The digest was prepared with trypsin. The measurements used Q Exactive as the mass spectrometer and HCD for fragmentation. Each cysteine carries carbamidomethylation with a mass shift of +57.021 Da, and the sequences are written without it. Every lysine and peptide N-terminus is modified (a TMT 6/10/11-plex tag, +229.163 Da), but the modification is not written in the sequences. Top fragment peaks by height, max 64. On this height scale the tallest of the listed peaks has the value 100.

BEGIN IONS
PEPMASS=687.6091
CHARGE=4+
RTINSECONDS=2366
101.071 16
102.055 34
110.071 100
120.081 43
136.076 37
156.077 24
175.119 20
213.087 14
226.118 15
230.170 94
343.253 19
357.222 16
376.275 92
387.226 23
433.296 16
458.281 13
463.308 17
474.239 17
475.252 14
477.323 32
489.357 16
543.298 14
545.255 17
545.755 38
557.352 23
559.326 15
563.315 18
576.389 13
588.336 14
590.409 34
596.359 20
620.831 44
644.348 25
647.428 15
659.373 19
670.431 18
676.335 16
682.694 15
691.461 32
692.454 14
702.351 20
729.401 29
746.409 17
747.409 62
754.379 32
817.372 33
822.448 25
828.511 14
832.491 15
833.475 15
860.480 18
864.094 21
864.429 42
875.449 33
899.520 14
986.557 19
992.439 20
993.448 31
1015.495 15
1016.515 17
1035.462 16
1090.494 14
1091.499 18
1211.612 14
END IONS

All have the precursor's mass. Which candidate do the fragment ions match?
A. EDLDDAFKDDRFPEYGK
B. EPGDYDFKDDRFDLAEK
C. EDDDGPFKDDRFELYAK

EDLDDAFKDDRFPEYGK (A). For the b and y ions, the match counts are 12 for A, 1 for B and 2 for C.

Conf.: confident
Peak identities:
230.17	tag ion
376.28	y1
620.83	y8^2
120.08	immonium F
136.08	immonium Y
102.06	immonium E
817.37	b5
754.38	b9^2
644.35	y12^3
822.45	y5
596.36	y3
702.35	b4
563.32	y7^2
474.24	b2
433.30	y2
682.69	y13^3
559.33	a3